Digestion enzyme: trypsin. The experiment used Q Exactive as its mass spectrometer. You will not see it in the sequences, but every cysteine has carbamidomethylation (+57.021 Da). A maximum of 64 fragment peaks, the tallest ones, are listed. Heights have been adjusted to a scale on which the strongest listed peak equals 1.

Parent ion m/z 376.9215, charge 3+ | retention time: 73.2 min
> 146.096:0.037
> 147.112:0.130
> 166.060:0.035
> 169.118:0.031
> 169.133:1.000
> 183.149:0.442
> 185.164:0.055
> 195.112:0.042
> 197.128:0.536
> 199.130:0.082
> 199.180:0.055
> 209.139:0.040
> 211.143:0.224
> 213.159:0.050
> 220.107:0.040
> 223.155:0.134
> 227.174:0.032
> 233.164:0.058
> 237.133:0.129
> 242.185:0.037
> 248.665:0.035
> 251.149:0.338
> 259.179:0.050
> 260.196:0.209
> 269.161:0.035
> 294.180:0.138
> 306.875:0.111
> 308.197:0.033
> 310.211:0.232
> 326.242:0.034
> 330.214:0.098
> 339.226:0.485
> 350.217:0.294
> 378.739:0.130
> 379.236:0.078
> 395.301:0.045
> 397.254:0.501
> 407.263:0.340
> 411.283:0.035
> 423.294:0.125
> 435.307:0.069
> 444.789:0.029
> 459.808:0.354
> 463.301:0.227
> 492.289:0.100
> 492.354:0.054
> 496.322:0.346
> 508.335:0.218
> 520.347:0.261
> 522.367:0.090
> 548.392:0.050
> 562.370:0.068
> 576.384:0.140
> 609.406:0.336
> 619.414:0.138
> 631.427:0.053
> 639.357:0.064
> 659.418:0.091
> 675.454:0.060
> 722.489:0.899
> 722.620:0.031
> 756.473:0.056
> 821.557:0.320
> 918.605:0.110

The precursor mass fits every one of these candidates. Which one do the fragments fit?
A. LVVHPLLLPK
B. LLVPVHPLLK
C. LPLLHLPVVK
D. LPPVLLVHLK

It is D, LPPVLLVHLK. For the b and y ions, the match counts are 5 for A, 11 for B, 5 for C and 17 for D.

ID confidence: 0.95
Peak identities: 147.112 is y1+ | 169.133 is int(PV-CO) | 183.149 is a2+ | 185.164 is int(VL-CO) | 195.112 is int(PP) | 197.128 is int(PV) | 199.130 is y3++ | 199.180 is int(LL-CO) | 209.139 is int(VH-CO) | 211.143 is b2+ | 213.159 is int(VL) | 223.155 is int(HL-CO) | 227.174 is int(LL) | 237.133 is int(VH) | 242.185 is y2-H2O+ | 248.665 is y4++ | 251.149 is int(HL) | 260.196 is y2+ | 294.180 is int(PPV) | 306.875 is y8+++ | 308.197 is b3+ | 310.211 is int(PVL) | 326.242 is int(VLL) | 339.226 is y9+++ | 350.217 is int(LVH) | 397.254 is y3+ | 407.263 is b4+ | 411.283 is y7++ | 423.294 is int(PVLL) | 459.808 is y8++ | 463.301 is int(LLVH) | 492.354 is a5+ | 496.322 is y4+ | 508.335 is y9++ | 520.347 is b5+ | 522.367 is int(PVLLV) | 609.406 is y5+ | 619.414 is int(PPVLLV) | 659.418 is int(PVLLVH) | 722.489 is y6+ | 821.557 is y7+ | 918.605 is y8+